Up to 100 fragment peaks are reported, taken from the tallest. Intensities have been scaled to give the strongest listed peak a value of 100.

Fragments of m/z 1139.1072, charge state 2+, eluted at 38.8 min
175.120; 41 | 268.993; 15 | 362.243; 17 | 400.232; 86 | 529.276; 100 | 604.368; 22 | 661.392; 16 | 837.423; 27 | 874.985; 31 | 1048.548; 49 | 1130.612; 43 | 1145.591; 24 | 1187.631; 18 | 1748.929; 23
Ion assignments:
175.120: y1 +R
400.232: y3 +PQ
529.276: y4 +E
1048.548: y9
837.423: y14++
362.243: b1 +[+304.2071]-G
604.368: b3 +LE
661.392: b4 +G
1748.929: b13
874.985: b13++
1187.631: y10-NH3
1130.612: precursor-NH3++
What it could be:
1. [+304.2071]-GLEGPWERPPPLDEPQR (90%)
Elemental formula: C96[13C]7H158N26[15N]2O30 | Theoretical neutral mass: 2276.1874 Da | Precursor mass error: +5.5 ppm | Intensity explained: 92% | Species: Mus musculus

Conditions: Sample: Mus musculus. Chronic restraint stress was used to model depression in mice, and proteins of the medial prefrontal cortex were compared between stressed and control mice by TMT-labelled quantitative proteomics. Differential proteins were analysed for functional enrichment, pointing to synaptic function, autophagy and Wnt2b/beta-catenin signalling. Sample conditions: material: medial prefrontal cortex. Digestion was done with trypsin. MS instrument: Orbitrap Fusion Lumos.